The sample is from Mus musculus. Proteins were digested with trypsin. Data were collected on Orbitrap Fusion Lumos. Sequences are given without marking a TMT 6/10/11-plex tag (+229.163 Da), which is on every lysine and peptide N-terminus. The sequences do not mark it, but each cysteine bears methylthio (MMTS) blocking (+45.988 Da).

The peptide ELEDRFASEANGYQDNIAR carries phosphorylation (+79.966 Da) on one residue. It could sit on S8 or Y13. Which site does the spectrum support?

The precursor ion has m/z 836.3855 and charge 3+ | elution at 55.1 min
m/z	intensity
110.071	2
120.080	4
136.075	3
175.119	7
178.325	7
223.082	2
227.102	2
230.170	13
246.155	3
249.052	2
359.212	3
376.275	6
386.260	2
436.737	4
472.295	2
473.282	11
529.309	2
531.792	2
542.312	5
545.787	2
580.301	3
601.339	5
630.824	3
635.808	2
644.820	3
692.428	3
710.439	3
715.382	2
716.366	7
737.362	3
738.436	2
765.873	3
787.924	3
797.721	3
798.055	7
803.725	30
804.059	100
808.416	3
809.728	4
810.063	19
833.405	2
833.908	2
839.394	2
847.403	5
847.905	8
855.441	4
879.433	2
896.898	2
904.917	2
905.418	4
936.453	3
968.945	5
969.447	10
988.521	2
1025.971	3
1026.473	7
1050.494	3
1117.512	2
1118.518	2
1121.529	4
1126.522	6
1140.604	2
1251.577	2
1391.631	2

Localization to S8 is in line with y8 at 936.453, y9 at 1050.494 and y10 at 1121.529; localization to Y13 is not. The modification is on S8: ELEDRFAS(+79.97)EANGYQDNIAR.

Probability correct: 0.99
Interpreted peaks:
175.12: y1
246.16: y2
473.28: y4
879.43: y7
936.45: y8
1050.49: y9
1121.53: y10
359.21: b1
472.30: b2
601.34: b3
716.37: b4
436.74: b5++
545.79: b7++
904.92: y16-H3PO4++
969.45: y17-H3PO4++
855.44: b5-NH3
580.30: b8-H3PO4++
644.82: b9-H3PO4++
737.36: b11-H3PO4++
765.87: b12-H3PO4++
847.40: b13-H3PO4++
968.95: b15-H3PO4++
1025.97: b16-H3PO4++
803.73: precursor-H3PO4+++
120.08: Imm-F
136.08: Imm-Y
230.17: intact tag
847.91: b13-H3PO4++ iso1